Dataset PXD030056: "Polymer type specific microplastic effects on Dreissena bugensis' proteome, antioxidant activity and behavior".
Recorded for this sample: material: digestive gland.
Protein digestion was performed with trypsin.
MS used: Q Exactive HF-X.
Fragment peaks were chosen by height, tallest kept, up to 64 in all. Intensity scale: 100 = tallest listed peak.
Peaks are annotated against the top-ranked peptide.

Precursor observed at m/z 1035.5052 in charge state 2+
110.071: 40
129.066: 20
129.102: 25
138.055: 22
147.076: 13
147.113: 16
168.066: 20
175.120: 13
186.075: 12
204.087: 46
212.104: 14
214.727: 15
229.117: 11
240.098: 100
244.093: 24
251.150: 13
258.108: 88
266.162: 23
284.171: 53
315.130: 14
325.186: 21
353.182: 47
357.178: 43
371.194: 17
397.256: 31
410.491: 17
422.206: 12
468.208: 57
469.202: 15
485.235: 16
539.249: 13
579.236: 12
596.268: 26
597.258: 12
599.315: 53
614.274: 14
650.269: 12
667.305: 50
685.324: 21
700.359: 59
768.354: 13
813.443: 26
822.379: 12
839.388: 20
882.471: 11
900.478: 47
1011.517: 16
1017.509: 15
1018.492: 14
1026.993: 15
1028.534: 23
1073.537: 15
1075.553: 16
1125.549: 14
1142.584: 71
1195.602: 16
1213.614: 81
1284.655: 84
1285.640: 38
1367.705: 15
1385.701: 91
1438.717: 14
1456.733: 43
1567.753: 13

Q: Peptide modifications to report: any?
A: None.

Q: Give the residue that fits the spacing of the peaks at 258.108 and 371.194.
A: Measured gap 113.086 versus residue mass 113.084: a match to leucine or isoleucine (L/I).

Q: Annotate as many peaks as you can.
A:
240.098  b2-H2O
1385.701  y13
258.108  b2
1284.655  y12
1213.614  y11
1142.584  y10
700.359  y6
468.208  b4-H2O
284.171  y2
599.315  y5
667.305  b6-H2O
353.182  b3-H2O
900.478  y8
357.178  int(QLD)
1456.733  y14
110.071  H immonium
397.256  y3
813.443  y7
596.268  b5-H2O
129.102  y1-H2O
244.093  int(DQ)
1028.534  y9
266.162  y2-H2O
685.324  b6
839.388  b8-H2O
371.194  b3
147.113  y1
1011.517  y9-NH3
1195.602  y11-H2O
485.235  int(QLDQ)
1026.993  p-NH3^2
1367.705  y13-H2O
1438.717  y14-H2O
315.130  int(DQA)
1125.549  y10-NH3
614.274  b5
768.354  b7-H2O
251.150  int(IH)
1567.753  y15-NH3
597.258  b5-NH3
882.471  y8-H2O
229.117  int(LD)

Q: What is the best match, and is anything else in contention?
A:
#1 EQLDQATAANQSLTSDIHK [99%]

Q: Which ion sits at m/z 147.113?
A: The peak at m/z 147.113 is y1: the last residue (K), charge 1+.

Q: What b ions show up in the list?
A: b2, b3, b5 and b6.

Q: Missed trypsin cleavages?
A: No site was missed.

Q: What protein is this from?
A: Rootletin-like coiled-coil domain-containing protein (DPMN_119769, A0A9D4GJU7, Dreissena polymorpha), residues 153 to 171.